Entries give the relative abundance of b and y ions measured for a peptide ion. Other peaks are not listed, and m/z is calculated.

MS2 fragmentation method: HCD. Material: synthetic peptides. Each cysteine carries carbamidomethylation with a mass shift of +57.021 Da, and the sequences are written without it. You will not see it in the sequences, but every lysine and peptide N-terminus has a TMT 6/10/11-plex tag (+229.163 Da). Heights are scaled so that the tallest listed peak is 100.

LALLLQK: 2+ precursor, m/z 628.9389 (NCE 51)
343.254 78 b1
376.276 21 y1
414.291 100 b2
504.334 12 y2
527.375 53 b3
617.418 7 y3
640.460 15 b4
730.502 2 y4
753.544 2 b5

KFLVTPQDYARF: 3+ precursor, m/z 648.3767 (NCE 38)
166.086 5 y1
294.218 22 b1^2+
322.187 4 y2
367.752 60 b2^2+
393.224 6 y3
424.294 100 b3^2+
448.717 10 y7^2+
473.828 60 b4^2+
524.352 56 b5^2+
556.288 58 y4
587.428 10 b1
636.908 5 b7^2+
671.315 12 y5
694.421 41 b8^2+
734.497 8 b2
775.953 3 b9^2+
799.373 9 y6
811.471 5 b10^2+
847.581 11 b3
896.426 40 y7
946.649 8 b4
997.474 14 y8
1047.697 7 b5
1096.542 11 y9
1209.626 6 y10
1356.695 4 y11

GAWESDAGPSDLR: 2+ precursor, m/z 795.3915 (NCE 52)
175.119 90 y1
287.192 54 b1
288.203 100 y2
358.229 44 b2
403.230 1 y3
544.308 14 b3
644.336 1 y6
673.351 9 b4
715.373 4 y7
760.383 2 b5
875.410 10 b6

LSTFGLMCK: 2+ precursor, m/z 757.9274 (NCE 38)
343.254 100 b1
376.276 98 y1
430.286 41 b2
531.334 35 b3
536.306 55 y2
667.347 47 y3
678.402 21 b4
735.424 41 b5
780.431 13 y4
837.452 32 y5
848.508 34 b6
979.548 14 b7
984.521 21 y6
1085.568 12 y7
1139.579 9 b8
1172.600 41 y8

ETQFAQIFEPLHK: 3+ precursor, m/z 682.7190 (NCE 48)
257.171 49 y2^2+
313.713 5 y3^2+
359.213 28 b1
362.239 2 y4^2+
376.276 92 y1
460.260 25 b2
513.335 55 y2
588.319 100 b3
626.419 10 y3
723.471 18 y4
735.387 56 b4
806.425 37 b5
852.514 1 y5
934.483 27 b6
999.582 1 y6
1047.567 2 b7

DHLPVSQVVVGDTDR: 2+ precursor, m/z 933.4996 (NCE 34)
175.119 28 y1
345.197 39 b1
391.194 35 y3
482.256 66 b2
503.780 7 b7^2+
506.221 3 y4
553.314 6 b8^2+
563.242 9 y5
595.340 76 b3
602.848 2 b9^2+
662.310 6 y6
692.393 3 b4
761.379 6 y7
791.461 6 b5
860.447 5 y8
988.506 3 y9
1006.552 5 b7
1075.538 10 y10
1105.620 6 b8
1174.606 4 y11
1204.689 3 b9
1271.659 100 y12
1303.757 3 b10
1384.743 12 y13
1475.806 8 b12
1521.802 13 y14
1691.880 5 b14

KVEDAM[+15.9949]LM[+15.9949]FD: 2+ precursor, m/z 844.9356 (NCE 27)
281.113 7 y2
428.149 13 y3
501.305 6 b5^2+
541.233 4 y4
574.823 31 b6^2+
587.428 6 b1
631.365 58 b7^2+
686.497 3 b2
688.268 1 y5
704.883 100 b8^2+
759.305 3 y6
778.417 38 b9^2+
815.539 5 b3
930.566 15 b4
1001.603 7 b5
1148.639 9 b6
1261.723 7 b7

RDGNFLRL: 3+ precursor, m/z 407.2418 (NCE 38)
132.102 9 y1
193.639 23 b1^2+
251.153 41 b2^2+
274.681 2 y4^2+
279.664 10 b3^2+
288.203 100 y2
336.685 88 b4^2+
386.271 5 b1
401.287 63 y3
410.219 80 b5^2+
466.761 37 b6^2+
501.298 2 b2
548.355 36 y4
558.320 17 b3
672.363 10 b4
719.420 16 y6
819.431 9 b5
834.447 9 y7
932.515 1 b6

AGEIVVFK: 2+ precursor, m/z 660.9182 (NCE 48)
301.207 19 b1
358.229 17 b2
376.276 23 y1
487.271 100 b3
523.344 24 y2
600.355 51 b4
622.413 12 y3
699.424 30 b5
721.481 5 y4
798.492 7 b6
834.565 2 y5

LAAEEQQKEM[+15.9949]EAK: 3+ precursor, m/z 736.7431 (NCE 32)
343.254 78 b1
376.276 40 y1
414.291 49 b2
447.313 56 y2
485.328 29 b3
576.355 24 y3
605.349 9 y6^2+
614.371 40 b4
669.379 9 y7^2+
678.898 49 b8^2+
723.391 15 y4
733.408 15 y8^2+
743.414 100 b5
797.929 13 y9^2+
816.937 5 b10^2+
852.433 9 y5
862.451 9 y10^2+
871.472 20 b6
881.458 16 b11^2+
897.969 13 y11^2+
916.977 15 b12^2+
933.488 33 y12^2+
999.531 15 b7
1485.831 2 b9
1832.946 5 b12